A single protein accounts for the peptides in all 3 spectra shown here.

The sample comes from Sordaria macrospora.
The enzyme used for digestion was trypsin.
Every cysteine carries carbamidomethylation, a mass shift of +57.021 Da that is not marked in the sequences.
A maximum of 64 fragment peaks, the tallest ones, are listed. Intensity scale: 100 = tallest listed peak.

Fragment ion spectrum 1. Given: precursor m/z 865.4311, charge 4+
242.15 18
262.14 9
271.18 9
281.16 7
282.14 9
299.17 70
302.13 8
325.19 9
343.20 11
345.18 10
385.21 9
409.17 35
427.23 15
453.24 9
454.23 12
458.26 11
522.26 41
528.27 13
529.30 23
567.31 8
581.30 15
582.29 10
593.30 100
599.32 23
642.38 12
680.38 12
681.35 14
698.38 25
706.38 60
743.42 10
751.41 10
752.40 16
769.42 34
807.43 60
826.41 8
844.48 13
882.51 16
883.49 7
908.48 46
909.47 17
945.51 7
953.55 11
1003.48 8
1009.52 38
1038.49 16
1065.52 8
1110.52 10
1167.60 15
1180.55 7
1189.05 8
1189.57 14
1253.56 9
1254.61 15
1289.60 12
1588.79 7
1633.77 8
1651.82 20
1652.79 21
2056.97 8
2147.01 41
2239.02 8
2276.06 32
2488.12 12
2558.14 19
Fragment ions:
* 262.14 = y(2)+ +DK
* 409.17 = y(3)+ +M[Oxidation]
* 522.26 = y(4)+ +L
* 593.30 = y(5)+ +A
* 706.38 = y(6)+ +I
* 807.43 = y(7)+ +T
* 908.48 = y(8)+ +T
* 1009.52 = y(9)+ +T
* 1167.60 = y(11)+ +GT
* 1254.61 = y(12)+ +S
* 1651.82 = y(17)+
* 826.41 = y(17)++
* 1038.49 = y(21)++
* 2147.01 = y(22)+ +A
* 2276.06 = y(23)+ +E
* 1189.05 = y(24)++ +T
* 1253.56 = y(25)++ +E
* 299.17 = b(3)+ +NAL
* 427.23 = b(4)+ +Q
* 528.27 = b(5)+ +T
* 599.32 = b(6)+ +A
* 698.38 = b(7)+ +V
* 769.42 = b(8)+ +A
* 882.51 = b(9)+ +L
* 953.55 = b(10)+ +A
* 458.26 = y(4)-CH4SO+
* 529.30 = y(5)-CH4SO+
* 642.38 = y(6)-CH4SO+
* 345.18 = y(6)-NH3++
* 743.42 = y(7)-CH4SO+
* 844.48 = y(8)-CH4SO+
* 1065.52 = y(22)-NH3++
* 1180.55 = y(24)-NH3++
* 2488.12 = y(25)-H2O+
* 281.16 = b(3)-H2O+
* 282.14 = b(3)-NH3+
* 581.30 = b(6)-H2O+
* 582.29 = b(6)-NH3+
* 680.38 = b(7)-H2O+
* 681.35 = b(7)-NH3+
* 751.41 = b(8)-H2O+
* 752.40 = b(8)-NH3+
* 1652.79 = b(17)-H2O+
* 271.18 = a(3)+
* 242.15 = int. LQ
* 302.13 = int. AET
* 325.19 = int. LQT-H2O
* 343.20 = int. LQT
Sequence: NALQTAVALAETEAAESHPGGSVSGTTTTIALM[Oxidation]DK
Confidence: 0.99
Also possible: none close

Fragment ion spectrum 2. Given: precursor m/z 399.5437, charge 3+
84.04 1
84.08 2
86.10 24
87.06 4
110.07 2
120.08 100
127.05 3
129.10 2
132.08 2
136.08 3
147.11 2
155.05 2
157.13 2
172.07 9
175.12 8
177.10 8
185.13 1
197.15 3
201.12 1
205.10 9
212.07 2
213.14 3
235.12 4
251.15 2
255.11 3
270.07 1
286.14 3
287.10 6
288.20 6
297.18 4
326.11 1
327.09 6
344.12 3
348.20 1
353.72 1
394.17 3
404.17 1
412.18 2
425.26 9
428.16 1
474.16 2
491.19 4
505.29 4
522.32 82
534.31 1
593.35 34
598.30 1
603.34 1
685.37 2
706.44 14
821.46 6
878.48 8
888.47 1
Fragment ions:
* 175.12 = y(1)+ +R
* 288.20 = y(2)+ +I
* 425.26 = y(3)+ +H
* 213.14 = y(3)++
* 522.32 = y(4)+ +P
* 593.35 = y(5)+ +A
* 297.18 = y(5)++
* 706.44 = y(6)+ +I
* 353.72 = y(6)++
* 821.46 = y(7)+ +D
* 878.48 = y(8)+ +G
* 205.10 = b(2)+ +FG
* 491.19 = b(5)+ +NGD
* 505.29 = y(4)-NH3+
* 474.16 = b(5)-NH3+
* 177.10 = a(2)+
* 157.13 = int. IA-CO
* 172.07 = int. GN
* 185.13 = int. IA
* 235.12 = int. PH
* 251.15 = int. HI
* 286.14 = int. GDI
* 287.10 = int. NGD
* 344.12 = int. GNGD
* 348.20 = int. PHI
* 86.10 = imm L/I
* 87.06 = imm N
* 110.07 = imm H
* 120.08 = imm F
Sequence: FGNGDIAPHIR
Confidence: 0.99
Also possible: none close

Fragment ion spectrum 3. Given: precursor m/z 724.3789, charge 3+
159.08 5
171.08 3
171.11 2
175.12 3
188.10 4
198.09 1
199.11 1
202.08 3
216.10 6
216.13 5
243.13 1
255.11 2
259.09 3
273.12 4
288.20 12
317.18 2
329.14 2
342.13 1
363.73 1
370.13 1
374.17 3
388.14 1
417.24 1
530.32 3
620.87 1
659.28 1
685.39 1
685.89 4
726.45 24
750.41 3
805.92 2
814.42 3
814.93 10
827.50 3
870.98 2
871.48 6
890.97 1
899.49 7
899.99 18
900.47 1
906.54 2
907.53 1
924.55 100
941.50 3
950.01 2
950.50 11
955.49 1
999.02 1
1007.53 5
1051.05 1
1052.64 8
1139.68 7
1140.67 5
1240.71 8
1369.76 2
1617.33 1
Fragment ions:
* 175.12 = y(1)+ +R
* 288.20 = y(2)+ +I
* 417.24 = y(3)+ +E
* 530.32 = y(4)+ +I
* 726.45 = y(6)+ +PV
* 363.73 = y(6)++
* 827.50 = y(7)+ +T
* 924.55 = y(8)+ +P
* 1052.64 = y(9)+ +K
* 1139.68 = y(10)+ +S
* 1240.71 = y(11)+ +T
* 620.87 = y(11)++
* 1369.76 = y(12)+ +E
* 685.39 = y(12)++
* 814.42 = y(14)++ +EE
* 870.98 = y(15)++ +L
* 899.49 = y(16)++ +G
* 950.01 = y(17)++ +T
* 159.08 = b(2)+ +AS
* 273.12 = b(3)+ +N
* 374.17 = b(4)+ +T
* 999.02 = b(19)++
* 906.54 = y(8)-H2O+
* 907.53 = y(8)-NH3+
* 805.92 = y(14)-NH3++
* 890.97 = y(16)-NH3++
* 941.50 = y(17)-NH3++
* 255.11 = b(3)-H2O+
* 171.11 = int. GL
* 188.10 = int. NT-CO
* 198.09 = int. NT-H2O
* 199.11 = int. PT
* 202.08 = int. SN
* 216.10 = int. NT
* 216.13 = int. SK
* 243.13 = int. LE
* 259.09 = int. EE
* 317.18 = int. TSK
* 388.14 = int. EEE
Sequence: ASNTGLEEETSKPTPVIEIR
Confidence: 0.99
Also possible: none close

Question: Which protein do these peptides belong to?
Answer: AAA+ ATPase domain-containing protein (SMACR_02851, A0A8S8ZX32).

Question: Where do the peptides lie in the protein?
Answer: ASNTGLEEETSKPTPVIEIR (71-90), FGNGDIAPHIR (391-401), NALQTAVALAETEAAESHPGGSVSGTTTTIALMDK (780-814).

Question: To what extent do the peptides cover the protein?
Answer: The sequence coverage is 66 of 897 residues, equal to 7%.